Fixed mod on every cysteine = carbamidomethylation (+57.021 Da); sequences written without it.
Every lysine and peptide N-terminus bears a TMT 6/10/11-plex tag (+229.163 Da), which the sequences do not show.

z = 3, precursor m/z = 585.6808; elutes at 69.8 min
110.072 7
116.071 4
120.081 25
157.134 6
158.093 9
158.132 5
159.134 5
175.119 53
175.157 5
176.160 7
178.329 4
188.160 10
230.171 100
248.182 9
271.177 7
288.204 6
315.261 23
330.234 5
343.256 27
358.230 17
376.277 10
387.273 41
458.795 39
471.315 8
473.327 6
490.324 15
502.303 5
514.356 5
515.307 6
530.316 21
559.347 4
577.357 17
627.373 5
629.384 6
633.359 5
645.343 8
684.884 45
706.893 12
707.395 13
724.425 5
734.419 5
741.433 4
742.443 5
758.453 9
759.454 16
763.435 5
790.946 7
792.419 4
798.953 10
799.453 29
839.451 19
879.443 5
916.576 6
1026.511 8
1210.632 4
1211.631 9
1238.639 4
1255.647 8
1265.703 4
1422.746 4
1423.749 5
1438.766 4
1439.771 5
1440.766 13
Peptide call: IFSFDGKDVLR [99%]
Mods: only the fixed ones | Elemental formula: C76[13C]8H133N17[15N]2O21 | Error: +4.2 ppm | Matched intensity: 65% | Protein match: Collagen alpha-1(XVIII) chain (COL18A1, P39060) | Position in protein: 1671-1681 | Observed mass: 1754.021 Da
Peak labels:
110.072 7 none
116.071 4 none
120.081 25 imm(F)
157.134 6 none
158.093 9 y(1)-NH3
158.132 5 none
159.134 5 none
175.119 53 y(1)
175.157 5 none
176.160 7 none
178.329 4 none
188.160 10 none
230.171 100 whole tag
248.182 9 none
271.177 7 y(2)-NH3
288.204 6 y(2)
315.261 23 a(1)
330.234 5 none
343.256 27 b(1)
358.230 17 none
376.277 10 none
387.273 41 y(3)
458.795 39 y(6)++
471.315 8 none
473.327 6 none
490.324 15 b(2)
502.303 5 y(4)
514.356 5 none
515.307 6 none
530.316 21 DGK internal
559.347 4 b(3)-H2O
577.357 17 b(3)
627.373 5 b(7)++
629.384 6 GKDV internal
633.359 5 y(9)++
645.343 8 DGKD internal
684.884 45 b(8)++
706.893 12 y(10)++
707.395 13 y(10)++ 13C
724.425 5 b(4)
734.419 5 b(9)++
741.433 4 none
742.443 5 none
758.453 9 none
759.454 16 none
763.435 5 none
790.946 7 none
792.419 4 none
798.953 10 none
799.453 29 none
839.451 19 b(5)
879.443 5 none
916.576 6 y(6)
1026.511 8 none
1210.632 4 none
1211.631 9 none
1238.639 4 none
1255.647 8 none
1265.703 4 y(9)
1422.746 4 none
1423.749 5 none
1438.766 4 none
1439.771 5 none
1440.766 13 none

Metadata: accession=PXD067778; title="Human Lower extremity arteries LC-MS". organism=Homo sapiens. Proteolytic enzyme: trypsin. Spectra were recorded on TripleTOF 5600 using HCD fragmentation.